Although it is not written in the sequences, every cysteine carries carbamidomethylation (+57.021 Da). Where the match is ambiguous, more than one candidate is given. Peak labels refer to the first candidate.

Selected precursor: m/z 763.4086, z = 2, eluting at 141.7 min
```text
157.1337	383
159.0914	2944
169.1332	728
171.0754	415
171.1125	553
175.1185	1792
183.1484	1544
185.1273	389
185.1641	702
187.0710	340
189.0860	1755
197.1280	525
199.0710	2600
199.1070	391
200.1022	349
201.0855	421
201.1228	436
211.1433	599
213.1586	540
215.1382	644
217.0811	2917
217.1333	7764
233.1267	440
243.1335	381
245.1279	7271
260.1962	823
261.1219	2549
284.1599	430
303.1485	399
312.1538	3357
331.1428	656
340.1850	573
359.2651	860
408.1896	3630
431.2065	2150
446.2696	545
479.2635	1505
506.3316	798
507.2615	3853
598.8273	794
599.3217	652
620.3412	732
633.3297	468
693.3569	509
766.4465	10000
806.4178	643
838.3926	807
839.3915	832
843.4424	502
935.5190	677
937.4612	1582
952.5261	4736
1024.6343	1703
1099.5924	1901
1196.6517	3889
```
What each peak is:
260.1962: y2 +IK
359.2651: y3 +V
506.3316: y4 +F
766.4465: y6 +PY
952.5261: y7 +W
1099.5924: y8 +F
1196.6517: y9 +P
598.8273: y9^2+
217.0811: b2 +DT
199.0710: b2-H2O
312.1538: b3-H2O
189.0860: a2
183.1484: LP-CO internal
185.1641: VI-CO internal
197.1280: TL-H2O internal
211.1433: LP internal
213.1586: VI internal
215.1382: TL internal
217.1333: PF-CO internal
233.1267: PY-CO internal
245.1279: PF internal
261.1219: PY internal
408.1896: PYF internal
431.2065: PFW internal
507.2615: PYFV internal
620.3412: PYFVI internal
838.3926: PFWPYF internal
159.0914: W immonium
839.3915: PFWPYF internal isotope
What it could be:
#1 DTLPFWPYFVIK, 99%
PTMs: none; Calculated mass: 1524.8017 Da; Backbone bonds with an ion: 8 of 11; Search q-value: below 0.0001; Species: Ruegeria pomeroyi

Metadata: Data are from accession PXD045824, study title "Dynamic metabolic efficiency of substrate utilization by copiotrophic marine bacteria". The study's record names Alteromonas macleodii and Ruegeria pomeroyi DSS-3. Conditions of this sample: strain: DSS-3; material: cells; medium: acetate. Peptides were produced with trypsin as the protease. Acquired on Orbitrap Fusion.